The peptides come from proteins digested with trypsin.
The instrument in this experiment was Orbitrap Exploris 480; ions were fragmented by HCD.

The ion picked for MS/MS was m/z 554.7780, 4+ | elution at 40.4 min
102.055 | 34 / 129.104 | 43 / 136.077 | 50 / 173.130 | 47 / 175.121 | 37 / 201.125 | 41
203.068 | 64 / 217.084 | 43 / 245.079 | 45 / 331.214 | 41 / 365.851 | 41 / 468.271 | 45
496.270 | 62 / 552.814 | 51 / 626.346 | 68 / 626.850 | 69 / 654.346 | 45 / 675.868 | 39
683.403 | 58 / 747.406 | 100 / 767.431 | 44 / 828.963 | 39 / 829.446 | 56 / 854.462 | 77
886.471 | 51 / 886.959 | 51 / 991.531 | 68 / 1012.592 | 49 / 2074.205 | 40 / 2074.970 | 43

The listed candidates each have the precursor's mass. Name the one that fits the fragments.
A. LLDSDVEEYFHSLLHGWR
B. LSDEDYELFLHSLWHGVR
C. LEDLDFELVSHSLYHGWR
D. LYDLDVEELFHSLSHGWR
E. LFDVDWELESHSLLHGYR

Best fit: B

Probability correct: 99%
Matched peaks: y12(2+) at 747.406, y7 at 854.462, y10(2+) isotope at 626.850, y10(2+) at 626.346, y8 at 991.531, internal SD at 203.068, y8(2+) at 496.270, y14(2+) at 886.471, y9(2+) at 552.814, imm. Y at 136.077, a2 at 173.130, internal DE at 245.079, y5 at 654.346, y4 at 468.271, y6 at 767.431, internal DE-CO at 217.084, b2 at 201.125, y3 at 331.214, y1 at 175.121, imm. E at 102.055